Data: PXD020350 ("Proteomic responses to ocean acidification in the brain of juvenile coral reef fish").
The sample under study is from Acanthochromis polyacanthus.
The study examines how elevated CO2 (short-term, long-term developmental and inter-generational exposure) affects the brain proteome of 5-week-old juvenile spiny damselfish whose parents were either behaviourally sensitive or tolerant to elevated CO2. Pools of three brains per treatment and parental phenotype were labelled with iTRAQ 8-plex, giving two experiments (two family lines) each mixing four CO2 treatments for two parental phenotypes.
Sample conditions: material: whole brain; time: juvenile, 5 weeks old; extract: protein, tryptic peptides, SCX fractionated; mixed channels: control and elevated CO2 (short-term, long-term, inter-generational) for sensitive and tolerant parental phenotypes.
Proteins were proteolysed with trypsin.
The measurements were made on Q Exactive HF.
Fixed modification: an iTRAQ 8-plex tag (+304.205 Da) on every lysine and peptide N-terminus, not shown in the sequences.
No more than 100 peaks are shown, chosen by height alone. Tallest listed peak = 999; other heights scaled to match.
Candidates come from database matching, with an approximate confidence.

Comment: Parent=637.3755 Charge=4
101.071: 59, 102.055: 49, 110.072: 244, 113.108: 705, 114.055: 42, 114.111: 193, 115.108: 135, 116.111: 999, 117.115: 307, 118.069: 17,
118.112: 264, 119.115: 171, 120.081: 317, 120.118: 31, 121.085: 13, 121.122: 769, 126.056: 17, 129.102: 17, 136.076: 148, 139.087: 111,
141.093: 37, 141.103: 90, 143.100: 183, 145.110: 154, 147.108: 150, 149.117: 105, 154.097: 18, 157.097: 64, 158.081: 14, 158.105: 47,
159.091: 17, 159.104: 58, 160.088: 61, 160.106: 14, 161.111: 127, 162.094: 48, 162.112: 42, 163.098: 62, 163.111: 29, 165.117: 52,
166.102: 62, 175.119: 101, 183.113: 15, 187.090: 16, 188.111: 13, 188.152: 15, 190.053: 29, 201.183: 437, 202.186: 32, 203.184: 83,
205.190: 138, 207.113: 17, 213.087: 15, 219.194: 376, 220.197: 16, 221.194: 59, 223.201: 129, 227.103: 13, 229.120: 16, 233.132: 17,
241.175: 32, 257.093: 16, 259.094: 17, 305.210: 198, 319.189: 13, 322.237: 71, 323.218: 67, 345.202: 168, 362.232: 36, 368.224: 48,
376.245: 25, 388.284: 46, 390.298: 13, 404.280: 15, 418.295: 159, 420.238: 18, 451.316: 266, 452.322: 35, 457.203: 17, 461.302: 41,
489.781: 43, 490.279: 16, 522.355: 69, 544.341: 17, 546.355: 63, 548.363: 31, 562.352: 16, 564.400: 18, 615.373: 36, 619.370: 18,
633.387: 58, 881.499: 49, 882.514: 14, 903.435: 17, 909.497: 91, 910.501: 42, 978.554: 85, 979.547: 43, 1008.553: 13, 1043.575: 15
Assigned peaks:
451.32  y1
522.36  y2
881.50  y5
978.55  y6
489.78  y6^2
418.30  b1
546.36  b2
633.39  b3
909.50  b5
619.37  y3-H2O
615.37  b3-H2O
390.30  a1
101.07  immonium Q
102.06  immonium E
305.21  intact tag
113.11  reporter
114.11  reporter
115.11  reporter
116.11  reporter
117.12  reporter
118.11  reporter
119.12  reporter
120.12  reporter
121.12  reporter
452.32  y1 iso1
490.28  y6^2 iso1
910.50  b5 iso1
Proposed peptide: LQSFEVQKPPFDAK
Match probability: 99%
Modified residues: only the fixed ones
Chemical formula: C97[13C]21H188N27[15N]3O31
Calculated mass: 2545.4672 Da
Precursor mass error: +2.2 ppm
Backbone bonds with an ion: 8 of 13
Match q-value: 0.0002
Order not fixed by the main ion series: F4-E5, V6-K8, P10-D12